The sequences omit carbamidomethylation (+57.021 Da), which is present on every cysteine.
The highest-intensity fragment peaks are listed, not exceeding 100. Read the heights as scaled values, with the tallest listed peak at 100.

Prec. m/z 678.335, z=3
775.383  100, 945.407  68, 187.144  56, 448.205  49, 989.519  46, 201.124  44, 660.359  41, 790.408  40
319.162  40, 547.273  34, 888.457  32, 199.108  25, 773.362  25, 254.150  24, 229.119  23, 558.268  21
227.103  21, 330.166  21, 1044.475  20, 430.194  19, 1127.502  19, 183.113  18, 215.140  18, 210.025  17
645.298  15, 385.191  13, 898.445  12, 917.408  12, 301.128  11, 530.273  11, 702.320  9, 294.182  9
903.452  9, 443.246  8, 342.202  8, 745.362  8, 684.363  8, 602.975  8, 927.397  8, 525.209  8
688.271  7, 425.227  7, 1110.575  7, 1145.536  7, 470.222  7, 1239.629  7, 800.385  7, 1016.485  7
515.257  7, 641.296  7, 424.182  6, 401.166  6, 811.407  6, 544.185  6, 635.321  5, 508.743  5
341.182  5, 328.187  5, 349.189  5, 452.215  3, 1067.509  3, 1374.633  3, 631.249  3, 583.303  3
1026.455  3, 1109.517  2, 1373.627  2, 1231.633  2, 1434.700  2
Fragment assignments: 319.162 [y3], 448.205 [y4], 547.273 [y5], 660.359 [y6], 775.383 [y7], 888.457 [y8], 989.519 [y9], 558.268 [b5], 645.298 [b6], 702.320 [b7], 773.362 [b8], 945.407 [b10], 1044.475 [b11], 1145.536 [b12], 1373.627 [b14], 430.194 [y4-H2O], 927.397 [b10-H2O], 1026.455 [b11-H2O], 1127.502 [b12-H2O], 530.273 [a5], 745.362 [a8], 917.408 [a10], 1016.485 [a11], 183.113 [internal VT-H2O], 187.144 [internal TL-CO], 201.124 [internal VT], 215.140 [internal TL], 229.119 [internal LD], 301.128 [internal YH], 328.187 [internal DLV], 330.166 [internal TLD], 342.202 [internal LDL], 401.166 [internal VEGD], 1374.633 [b14 isotope]
Candidate sequences:
#1 SGIYHSGAN(+0.98)GVTLDLVEGDK [strong, 95%]
Mods: deamidation on N9
Theoretical neutral mass: 2031.9749 Da
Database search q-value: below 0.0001
Observed mass: 2031.983 Da

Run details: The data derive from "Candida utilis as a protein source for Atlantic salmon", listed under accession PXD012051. The sample originates from Salmo salar. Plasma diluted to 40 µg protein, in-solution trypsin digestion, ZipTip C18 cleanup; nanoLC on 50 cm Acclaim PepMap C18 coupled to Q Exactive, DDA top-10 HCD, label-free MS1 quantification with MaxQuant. Recorded for this sample: material: blood plasma. Enzyme: trypsin. For these measurements the instrument was Q Exactive.